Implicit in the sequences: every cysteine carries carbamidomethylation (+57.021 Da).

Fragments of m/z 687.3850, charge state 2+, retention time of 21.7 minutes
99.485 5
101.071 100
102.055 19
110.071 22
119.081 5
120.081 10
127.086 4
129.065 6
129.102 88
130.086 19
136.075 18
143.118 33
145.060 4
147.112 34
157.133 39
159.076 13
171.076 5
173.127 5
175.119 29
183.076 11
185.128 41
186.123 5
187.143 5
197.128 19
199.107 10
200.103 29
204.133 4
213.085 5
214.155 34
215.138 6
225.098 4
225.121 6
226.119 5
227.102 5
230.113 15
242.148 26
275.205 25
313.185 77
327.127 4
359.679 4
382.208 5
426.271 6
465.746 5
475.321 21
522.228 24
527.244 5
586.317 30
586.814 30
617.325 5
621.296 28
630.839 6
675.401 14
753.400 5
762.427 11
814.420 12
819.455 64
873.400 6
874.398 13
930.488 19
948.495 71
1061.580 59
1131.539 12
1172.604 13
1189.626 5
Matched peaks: 147.112 is y1 +K; 275.205 is y2 +K; 475.321 is y4 +SI; 675.401 is y6 +AE; 762.427 is y7 +S; 819.455 is y8 +G; 948.495 is y9 +E; 1061.580 is y10 +L; 1189.626 is y11 +Q; 630.839 is y12^2 +A; 185.128 is b2 +LA; 313.185 is b3 +Q; 426.271 is b4 +L; 129.102 is y1-18; 130.086 is y1-17; 930.488 is y9-18; 465.746 is y9-18^2; 1172.604 is y11-17; 586.317 is y11-18^2; 586.814 is y11-17^2; 157.133 is a2; 145.060 is internal-GS; 159.076 is internal-SA; 200.103 is internal-AQ; 214.155 is internal-QL-28; 242.148 is internal-QL; 101.071 is Q immonium; 102.055 is E immonium
Possible peptides: {"LAQLEGSAESIKK": 0.99}
Monoisotopic mass: 1372.7562 Da | Mass error: -0.5 ppm | Intensity explained: 71% | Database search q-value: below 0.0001 | From protein: AP-2 complex subunit alpha (AP1alpha, B7FY75) | Taxon: Phaeodactylum tricornutum | Neutral mass: 1372.755 Da | Residues whose order the peaks leave open: A8-E9, S10-I11

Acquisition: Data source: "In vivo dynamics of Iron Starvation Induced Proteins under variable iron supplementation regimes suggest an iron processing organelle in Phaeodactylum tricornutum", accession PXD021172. Species sampled: Phaeodactylum tricornutum. Protease used: trypsin. The mass spectrometer used for acquisition was Q Exactive Plus.